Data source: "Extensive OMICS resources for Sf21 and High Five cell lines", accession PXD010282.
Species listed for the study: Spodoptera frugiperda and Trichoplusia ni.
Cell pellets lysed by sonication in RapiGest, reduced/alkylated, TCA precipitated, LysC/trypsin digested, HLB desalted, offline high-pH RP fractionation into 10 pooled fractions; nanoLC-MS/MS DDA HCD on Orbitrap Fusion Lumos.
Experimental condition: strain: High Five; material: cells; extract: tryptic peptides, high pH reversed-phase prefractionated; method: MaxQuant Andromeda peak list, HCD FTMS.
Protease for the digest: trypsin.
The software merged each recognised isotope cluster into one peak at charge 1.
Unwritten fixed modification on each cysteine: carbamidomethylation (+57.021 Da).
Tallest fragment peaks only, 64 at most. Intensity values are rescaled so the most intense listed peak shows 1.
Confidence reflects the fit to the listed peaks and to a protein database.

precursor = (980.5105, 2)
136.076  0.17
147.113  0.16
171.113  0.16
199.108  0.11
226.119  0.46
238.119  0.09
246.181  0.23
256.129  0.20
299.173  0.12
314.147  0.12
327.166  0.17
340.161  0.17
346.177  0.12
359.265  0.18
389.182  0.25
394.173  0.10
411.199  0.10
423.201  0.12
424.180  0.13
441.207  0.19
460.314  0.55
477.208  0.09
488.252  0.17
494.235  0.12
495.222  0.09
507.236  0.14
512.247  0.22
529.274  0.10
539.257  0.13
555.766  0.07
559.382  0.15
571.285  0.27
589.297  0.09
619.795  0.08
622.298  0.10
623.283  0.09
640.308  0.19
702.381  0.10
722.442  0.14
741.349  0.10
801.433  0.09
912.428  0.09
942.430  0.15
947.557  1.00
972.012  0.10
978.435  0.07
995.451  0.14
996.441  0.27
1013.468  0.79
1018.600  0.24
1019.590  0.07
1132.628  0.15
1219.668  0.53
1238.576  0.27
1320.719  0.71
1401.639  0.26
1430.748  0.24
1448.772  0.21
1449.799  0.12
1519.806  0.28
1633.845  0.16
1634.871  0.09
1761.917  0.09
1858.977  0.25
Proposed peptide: TPGANAQTSNAPQYVTLVK - very high, 99%
Molecular formula: C85H138N24O29
Monoisotopic mass: 1959.0062 Da
Precursor mass error: +0.1 ppm
Share of listed intensity explained: 88%
Bonds covered: 17 of 18
Protein: Host cell factor 1 (LOC113499867, A0A7E5W6G8)
Organism: Trichoplusia ni
Neutral mass: 1959.006 Da
Order not shown by the fragments: P12-Q13
Peak annotations:
136.076  0.17 Imm-Y
147.113  0.16 y1
171.113  0.16 a2
199.108  0.11 b2
226.119  0.46 int. PQ
238.119  0.09 b3-H2O
246.181  0.23 y2
256.129  0.20 b3
299.173  0.12 a4
314.147  0.12 int. NAQ
327.166  0.17 b4
340.161  0.17 int. PGAN
346.177  0.12 unknown
359.265  0.18 y3
389.182  0.25 int. PQY
394.173  0.10 unknown
411.199  0.10 int. NAPQ
423.201  0.12 b5-H2O
424.180  0.13 b5-NH3
441.207  0.19 b5
460.314  0.55 y4
477.208  0.09 unknown
488.252  0.17 int. PQYV
494.235  0.12 b6-H2O
495.222  0.09 b6-NH3
507.236  0.14 unknown
512.247  0.22 b6
529.274  0.10 unknown
539.257  0.13 int. PGANAQ
555.766  0.07 unknown
559.382  0.15 y5
571.285  0.27 unknown
589.297  0.09 int. PQYVT
619.795  0.08 unknown
622.298  0.10 b7-H2O
623.283  0.09 b7-NH3
640.308  0.19 b7
702.381  0.10 int. PQYVTL
722.442  0.14 y6
741.349  0.10 b8
801.433  0.09 unknown
912.428  0.09 unknown
942.430  0.15 b10
947.557  1.00 y8
972.012  0.10 unknown
978.435  0.07 unknown
995.451  0.14 b11-H2O
996.441  0.27 b11-NH3
1013.468  0.79 b11
1018.600  0.24 y9
1019.590  0.07 unknown
1132.628  0.15 y10
1219.668  0.53 y11
1238.576  0.27 b13
1320.719  0.71 y12
1401.639  0.26 b14
1430.748  0.24 y13-H2O
1448.772  0.21 y13
1449.799  0.12 unknown
1519.806  0.28 y14
1633.845  0.16 y15
1634.871  0.09 unknown
1761.917  0.09 y17
1858.977  0.25 y18